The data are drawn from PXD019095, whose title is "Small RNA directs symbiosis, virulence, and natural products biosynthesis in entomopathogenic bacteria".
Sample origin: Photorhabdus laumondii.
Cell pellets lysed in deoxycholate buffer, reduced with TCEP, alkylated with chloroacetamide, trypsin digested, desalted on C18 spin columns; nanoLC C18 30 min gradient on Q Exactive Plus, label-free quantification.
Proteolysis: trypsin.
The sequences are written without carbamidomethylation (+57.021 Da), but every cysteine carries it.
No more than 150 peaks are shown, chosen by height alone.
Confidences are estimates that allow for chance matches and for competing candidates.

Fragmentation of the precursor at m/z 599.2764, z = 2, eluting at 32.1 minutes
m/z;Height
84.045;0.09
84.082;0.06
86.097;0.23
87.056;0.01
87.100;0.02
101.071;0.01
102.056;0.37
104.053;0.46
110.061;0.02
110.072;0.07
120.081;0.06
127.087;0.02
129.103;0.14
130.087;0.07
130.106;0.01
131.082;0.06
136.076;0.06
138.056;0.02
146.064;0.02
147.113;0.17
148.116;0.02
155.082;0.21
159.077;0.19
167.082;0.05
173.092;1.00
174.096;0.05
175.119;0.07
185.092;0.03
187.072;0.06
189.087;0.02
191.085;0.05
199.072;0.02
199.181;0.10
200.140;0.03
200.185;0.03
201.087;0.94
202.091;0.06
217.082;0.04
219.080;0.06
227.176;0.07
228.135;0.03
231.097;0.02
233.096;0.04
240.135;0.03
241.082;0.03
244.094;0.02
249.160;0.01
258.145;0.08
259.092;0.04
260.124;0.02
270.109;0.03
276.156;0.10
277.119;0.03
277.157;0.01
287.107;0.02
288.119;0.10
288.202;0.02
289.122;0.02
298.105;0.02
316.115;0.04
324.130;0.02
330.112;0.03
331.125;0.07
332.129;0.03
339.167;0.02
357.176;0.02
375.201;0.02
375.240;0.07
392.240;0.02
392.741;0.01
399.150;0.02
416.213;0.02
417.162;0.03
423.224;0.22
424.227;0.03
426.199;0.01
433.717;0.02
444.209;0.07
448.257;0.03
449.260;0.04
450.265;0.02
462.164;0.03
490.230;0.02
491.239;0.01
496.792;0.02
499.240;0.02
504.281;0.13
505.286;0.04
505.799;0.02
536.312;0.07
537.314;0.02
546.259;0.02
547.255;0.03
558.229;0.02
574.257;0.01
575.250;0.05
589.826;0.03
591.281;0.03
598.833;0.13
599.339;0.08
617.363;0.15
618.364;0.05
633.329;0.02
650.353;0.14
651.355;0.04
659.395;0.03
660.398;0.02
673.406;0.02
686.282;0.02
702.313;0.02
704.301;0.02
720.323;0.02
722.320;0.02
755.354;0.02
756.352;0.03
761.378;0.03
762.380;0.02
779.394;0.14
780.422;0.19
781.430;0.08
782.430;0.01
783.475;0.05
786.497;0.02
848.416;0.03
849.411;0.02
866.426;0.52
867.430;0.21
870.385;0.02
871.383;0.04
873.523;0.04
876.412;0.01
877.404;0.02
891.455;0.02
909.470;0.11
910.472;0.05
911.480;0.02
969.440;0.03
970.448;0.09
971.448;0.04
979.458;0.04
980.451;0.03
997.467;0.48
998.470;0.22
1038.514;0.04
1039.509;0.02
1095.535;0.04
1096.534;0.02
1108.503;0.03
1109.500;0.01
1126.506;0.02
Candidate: AEMSENLFEK [99%]
Mods: none
Formula: C51H80N12O19S
Theoretical neutral mass: 1196.5383 Da
Matched intensity: 64%
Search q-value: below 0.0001
From protein: Integration host factor subunit alpha (ihfA, Q7N3Q2)
Protein positions: 6-15
Species: Photorhabdus laumondii
Measured neutral mass: 1196.538 Da
Identified fragments:
m/z 84.045: imm(E-H2O)
m/z 84.082: imm(K-NH3)
m/z 86.097: imm(L/I)
m/z 87.056: imm(N)
m/z 87.100: imm(L/I) M+1
m/z 102.056: imm(E)
m/z 104.053: imm(M)
m/z 120.081: imm(F)
m/z 129.103: y(1)-H2O
m/z 130.087: y(1)-NH3
m/z 130.106: y(1)-H2O M+1
m/z 147.113: y(1)
m/z 148.116: y(1) M+1
m/z 173.092: a(2)
m/z 174.096: a(2) M+1
m/z 189.087: int SE-CO
m/z 191.085: int MS-CO
m/z 199.072: int SE-H2O
m/z 200.140: int NL-CO
m/z 201.087: b(2)
m/z 202.091: b(2) M+1
m/z 217.082: int SE
m/z 219.080: int MS
m/z 228.135: int NL
m/z 244.094: int EN
m/z 258.145: y(2)-H2O
m/z 276.156: y(2)
m/z 277.119: int FE
m/z 277.157: y(2) M+1
m/z 331.125: int SEN
m/z 332.129: int SEN M+1
m/z 339.167: int ENL-H2O
m/z 357.176: int ENL
m/z 375.201: int NLF
m/z 423.224: y(3)
m/z 424.227: y(3) M+1
m/z 433.717: y(7)^2
m/z 444.209: int SENL
m/z 462.164: int MSEN
m/z 490.230: y(8)-H2O^2
m/z 499.240: y(8)^2
m/z 536.312: y(4)
m/z 537.314: y(4) M+1
m/z 633.329: y(5)-NH3
m/z 650.353: y(5)
m/z 651.355: y(5) M+1
m/z 761.378: y(6)-H2O
m/z 762.380: y(6)-H2O M+1
m/z 779.394: y(6)
m/z 848.416: y(7)-H2O
m/z 849.411: y(7)-H2O M+1
m/z 866.426: y(7)
m/z 867.430: y(7) M+1
m/z 979.458: y(8)-H2O
m/z 980.451: y(8)-H2O M+1
m/z 997.467: y(8)
m/z 998.470: y(8) M+1
m/z 1108.503: y(9)-H2O
m/z 1109.500: y(9)-H2O M+1
m/z 1126.506: y(9)